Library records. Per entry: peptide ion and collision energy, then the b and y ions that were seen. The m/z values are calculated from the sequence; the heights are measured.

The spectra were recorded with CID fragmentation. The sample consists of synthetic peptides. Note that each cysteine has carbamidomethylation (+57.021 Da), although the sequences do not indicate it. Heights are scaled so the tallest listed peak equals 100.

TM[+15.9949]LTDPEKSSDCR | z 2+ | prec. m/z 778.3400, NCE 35
[249.090:7] b2
[335.150:84] y2
[362.174:8] b3
[376.671:1] y6^2
[450.177:2] y3
[463.222:3] b4
[489.719:7] y8^2
[537.209:4] y4
[578.249:30] b5
[597.756:4] y10^2
[611.269:1] b11^2
[624.241:18] y5
[654.298:16] y11^2
[727.816:1] y12^2
[752.336:14] y6
[804.344:6] b7
[881.378:2] y7
[932.439:3] b8
[978.431:100] y8
[1019.471:1] b9
[1093.458:13] y9
[1194.505:10] y10
[1221.530:63] b11
[1307.590:6] y11

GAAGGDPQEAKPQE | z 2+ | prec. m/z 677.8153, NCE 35
[200.103:2] b3
[257.124:2] b4
[314.146:4] b5
[373.172:4] y3
[429.173:42] b6
[463.733:12] y8^2
[501.267:2] y4
[521.246:2] y9^2
[526.226:2] b7
[540.259:3] b12^2
[549.757:3] y10^2
[572.304:35] y5
[578.267:23] y11^2
[604.289:5] b13^2
[613.786:48] y12^2
[649.305:15] y13^2
[654.284:15] b8
[701.346:11] y6
[783.327:44] b9
[829.405:3] y7
[854.364:4] b10
[926.458:100] y8
[982.459:5] b11
[1041.485:12] y9
[1098.506:7] y10
[1155.528:4] y11

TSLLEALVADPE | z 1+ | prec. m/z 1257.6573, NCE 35
[544.298:1] b5
[615.335:5] b6
[714.367:4] y7
[728.419:18] b7
[827.487:48] b8
[898.524:36] b9
[1013.551:100] b10

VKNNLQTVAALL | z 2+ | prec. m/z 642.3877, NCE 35
[228.171:4] b2
[245.186:29] y2
[316.223:8] y3
[342.214:3] b3
[387.260:17] y4
[399.727:1] b7^2
[456.257:18] b4
[484.780:4] b9^2
[486.329:6] y5
[520.298:49] b10^2
[569.341:30] b5
[576.840:100] b11^2
[587.376:19] y6
[592.854:1] y11^2
[697.399:45] b6
[715.435:19] y7
[798.447:17] b7
[828.519:3] y8
[897.515:73] b8
[968.552:40] b9
[1039.589:90] b10
[1056.605:6] y10
[1152.674:6] b11